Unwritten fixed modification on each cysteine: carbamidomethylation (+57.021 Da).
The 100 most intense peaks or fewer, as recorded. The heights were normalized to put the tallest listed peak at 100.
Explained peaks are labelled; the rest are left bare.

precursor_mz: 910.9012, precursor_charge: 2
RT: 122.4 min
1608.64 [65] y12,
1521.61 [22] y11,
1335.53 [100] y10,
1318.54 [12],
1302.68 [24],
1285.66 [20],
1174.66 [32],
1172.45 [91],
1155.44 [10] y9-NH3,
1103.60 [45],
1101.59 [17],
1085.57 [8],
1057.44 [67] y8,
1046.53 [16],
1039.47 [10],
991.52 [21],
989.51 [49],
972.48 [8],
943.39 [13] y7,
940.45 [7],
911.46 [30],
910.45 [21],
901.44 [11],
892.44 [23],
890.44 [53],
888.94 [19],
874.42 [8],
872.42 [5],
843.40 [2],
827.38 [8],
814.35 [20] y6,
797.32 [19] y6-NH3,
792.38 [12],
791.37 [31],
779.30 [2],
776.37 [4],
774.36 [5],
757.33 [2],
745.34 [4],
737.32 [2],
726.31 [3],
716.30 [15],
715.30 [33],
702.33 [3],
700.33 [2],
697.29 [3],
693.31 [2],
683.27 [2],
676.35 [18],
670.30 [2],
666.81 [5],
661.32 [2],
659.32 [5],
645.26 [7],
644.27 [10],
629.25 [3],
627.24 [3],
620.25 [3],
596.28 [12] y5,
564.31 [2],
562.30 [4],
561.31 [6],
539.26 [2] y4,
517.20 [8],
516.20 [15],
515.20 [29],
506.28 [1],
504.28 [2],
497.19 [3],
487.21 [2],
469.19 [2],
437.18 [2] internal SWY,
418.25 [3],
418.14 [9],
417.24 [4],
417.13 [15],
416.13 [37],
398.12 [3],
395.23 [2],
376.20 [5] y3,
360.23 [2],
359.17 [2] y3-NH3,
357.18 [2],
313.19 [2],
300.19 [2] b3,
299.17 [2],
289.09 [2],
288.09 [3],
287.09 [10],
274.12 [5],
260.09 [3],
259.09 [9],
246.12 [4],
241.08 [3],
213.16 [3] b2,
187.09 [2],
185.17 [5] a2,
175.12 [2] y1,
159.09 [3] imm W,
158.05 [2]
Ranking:
- LVSWYDNEW[Dioxidation]GYSNR, 90%
Chemical formula: C82H109N21O27
Calculated mass: 1819.7802 Da
Bonds covered: 10 of 13
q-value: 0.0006
Observed mass: 1819.788 Da

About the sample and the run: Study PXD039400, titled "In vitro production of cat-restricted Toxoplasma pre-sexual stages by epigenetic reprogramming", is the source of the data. Species listed for the study: Homo sapiens and Toxoplasma gondii RH. Sample conditions: strain: RH AP2XII-1 mAID / AP2XI-2 mAID; material: infected human foreskin fibroblast cells; genotype: AP2XII-1 and AP2XI-2 conditional double knockdown (auxin-inducible degron); treatment: indole-3-acetic acid (AP2 depletion); time: 48 h; medium: DMEM with 10% fetal bovine serum. Digestion enzyme: trypsin. Instrument for these spectra: Q Exactive HF.